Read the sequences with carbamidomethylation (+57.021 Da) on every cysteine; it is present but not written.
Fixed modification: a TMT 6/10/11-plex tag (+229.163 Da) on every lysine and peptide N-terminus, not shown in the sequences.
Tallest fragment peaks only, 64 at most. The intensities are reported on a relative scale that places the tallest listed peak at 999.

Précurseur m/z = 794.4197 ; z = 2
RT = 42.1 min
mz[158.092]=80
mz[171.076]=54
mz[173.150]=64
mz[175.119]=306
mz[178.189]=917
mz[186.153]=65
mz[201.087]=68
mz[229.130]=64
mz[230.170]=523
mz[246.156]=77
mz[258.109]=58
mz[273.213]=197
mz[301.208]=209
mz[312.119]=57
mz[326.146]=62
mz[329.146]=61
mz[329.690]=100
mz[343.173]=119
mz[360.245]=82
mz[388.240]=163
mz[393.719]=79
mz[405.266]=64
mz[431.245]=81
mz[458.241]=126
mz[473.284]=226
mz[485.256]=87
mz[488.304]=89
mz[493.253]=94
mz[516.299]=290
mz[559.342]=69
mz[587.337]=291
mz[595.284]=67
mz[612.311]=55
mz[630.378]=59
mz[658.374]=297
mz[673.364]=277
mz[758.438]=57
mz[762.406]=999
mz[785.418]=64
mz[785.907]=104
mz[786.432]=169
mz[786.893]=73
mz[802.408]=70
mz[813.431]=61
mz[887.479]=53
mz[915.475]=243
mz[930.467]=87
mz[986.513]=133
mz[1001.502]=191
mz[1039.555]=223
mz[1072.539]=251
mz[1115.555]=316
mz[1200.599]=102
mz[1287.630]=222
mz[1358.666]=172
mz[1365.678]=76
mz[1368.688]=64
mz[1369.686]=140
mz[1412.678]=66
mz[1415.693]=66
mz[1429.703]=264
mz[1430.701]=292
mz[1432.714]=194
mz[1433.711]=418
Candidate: ASQAAQEAEINAR
How sure: 99%
Modified residues: only the fixed ones; Elemental formula: C62[13C]4H111N20[15N]O24; Theoretical neutral mass: 1586.8215 Da; Bonds covered: 11 of 12; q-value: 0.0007; From protein: Laminin subunit gamma-1 (LAMC1, P11047); Taxon: Homo sapiens; Observed mass: 1586.825 Da
Identified fragments:
- y1-NH3+, 158.092
- y1+, 175.119
- internal EA, 201.087
- y2-NH3+, 229.130
- cleaved tag, 230.170
- y2+, 246.156
- internal QE, 258.109
- a1+, 273.213
- b1+, 301.208
- internal AQE, 329.146
- y3-NH3+, 343.173
- a2+, 360.245
- b2+, 388.240
- y4+, 473.284
- a3+, 488.304
- b3+, 516.299
- a4+, 559.342
- b4+, 587.337
- a5+, 630.378
- b5+, 658.374
- y6+, 673.364
- a6+, 758.438
- prec-H2O++, 785.418
- prec-NH3++, 785.907
- b6+, 786.432
- y7+, 802.408
- a7+, 887.479
- b7+, 915.475
- y8+, 930.467
- b8+, 986.513
- y9+, 1001.502
- y10+, 1072.539
- b9+, 1115.555
- y11+, 1200.599
- y12+, 1287.630

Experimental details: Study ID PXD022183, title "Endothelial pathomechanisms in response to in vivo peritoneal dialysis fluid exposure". Sample origin: Homo sapiens. Proteolysis: trypsin. Instrument used: Q Exactive. Fragmentation used: HCD.